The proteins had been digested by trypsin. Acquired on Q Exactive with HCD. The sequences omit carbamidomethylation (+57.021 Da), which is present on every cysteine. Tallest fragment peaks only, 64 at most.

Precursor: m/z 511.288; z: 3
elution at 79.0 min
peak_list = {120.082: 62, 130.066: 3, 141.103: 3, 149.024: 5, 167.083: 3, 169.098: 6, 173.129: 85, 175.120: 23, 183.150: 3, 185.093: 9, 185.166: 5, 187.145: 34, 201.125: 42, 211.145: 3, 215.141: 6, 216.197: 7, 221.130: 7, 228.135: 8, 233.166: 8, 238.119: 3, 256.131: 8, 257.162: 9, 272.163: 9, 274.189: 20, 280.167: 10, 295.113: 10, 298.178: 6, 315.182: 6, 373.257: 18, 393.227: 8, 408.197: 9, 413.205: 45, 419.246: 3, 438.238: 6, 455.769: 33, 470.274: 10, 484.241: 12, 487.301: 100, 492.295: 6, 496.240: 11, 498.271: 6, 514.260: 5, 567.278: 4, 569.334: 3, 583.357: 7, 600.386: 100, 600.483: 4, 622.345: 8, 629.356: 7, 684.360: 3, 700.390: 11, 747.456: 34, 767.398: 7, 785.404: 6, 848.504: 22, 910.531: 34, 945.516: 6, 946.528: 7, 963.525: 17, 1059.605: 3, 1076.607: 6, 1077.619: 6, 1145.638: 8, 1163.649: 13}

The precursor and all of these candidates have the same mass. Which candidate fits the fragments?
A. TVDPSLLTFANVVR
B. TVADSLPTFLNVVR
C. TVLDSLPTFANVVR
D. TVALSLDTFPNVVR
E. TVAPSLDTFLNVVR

The answer is E. Matches among the b and y ions: 6 for A, 11 for B, 6 for C, 7 for D and 15 for E.

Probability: 99%
Peaks accounted for:
120.082 → Imm-F
141.103 → internal AP-CO
167.083 → internal PS-H2O
169.098 → internal AP
173.129 → a(2)
175.120 → y(1)
185.093 → internal PS
201.125 → b(2)
228.135 → internal LN
238.119 → internal APS-H2O
256.131 → internal APS
257.162 → y(2)-NH3
272.163 → b(3)
274.189 → y(2)
280.167 → internal PSL-H2O
298.178 → internal PSL
373.257 → y(3)
413.205 → internal PSLD
438.238 → b(5)-H2O
470.274 → y(4)-NH3
487.301 → y(4)
569.334 → b(6)
583.357 → y(5)-NH3
600.386 → y(5)
622.345 → y(11)-NH3(2+)
684.360 → b(7)
747.456 → y(6)
767.398 → b(8)-H2O
785.404 → b(8)
848.504 → y(7)
945.516 → y(8)-H2O
963.525 → y(8)
1076.607 → y(9)
1077.619 → y(9) M+1
1145.638 → y(10)-H2O
1163.649 → y(10)